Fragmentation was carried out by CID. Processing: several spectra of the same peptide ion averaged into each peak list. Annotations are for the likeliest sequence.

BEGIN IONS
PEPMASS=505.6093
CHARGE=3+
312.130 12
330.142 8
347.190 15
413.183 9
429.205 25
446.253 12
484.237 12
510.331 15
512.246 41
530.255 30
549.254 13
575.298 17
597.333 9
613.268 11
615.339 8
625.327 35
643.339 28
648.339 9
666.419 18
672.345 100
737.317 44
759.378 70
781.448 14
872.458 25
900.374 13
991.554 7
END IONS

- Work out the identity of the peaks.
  [(347.190, "y3+"), (446.253, "y4+"), (575.298, "y5+"), (672.345, "y6+"), (759.378, "y7+"), (872.458, "y8+"), (330.142, "b3+"), (429.205, "b4+"), (530.255, "b5+"), (643.339, "b6+"), (312.130, "b3-H2O+"), (512.246, "b5-H2O+"), (625.327, "b6-H2O+"), (615.339, "a6+")]

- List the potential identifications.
  PTMVTILSPEVAEK
Probability: 99%

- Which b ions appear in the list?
  b3, b4, b5 and b6.

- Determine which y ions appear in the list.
  y3, y4, y5, y6, y7 and y8.

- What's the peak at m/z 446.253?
  The peak at m/z 446.253 is the ion y4+, which here means the last 4 residues (VAEK), charge 1+.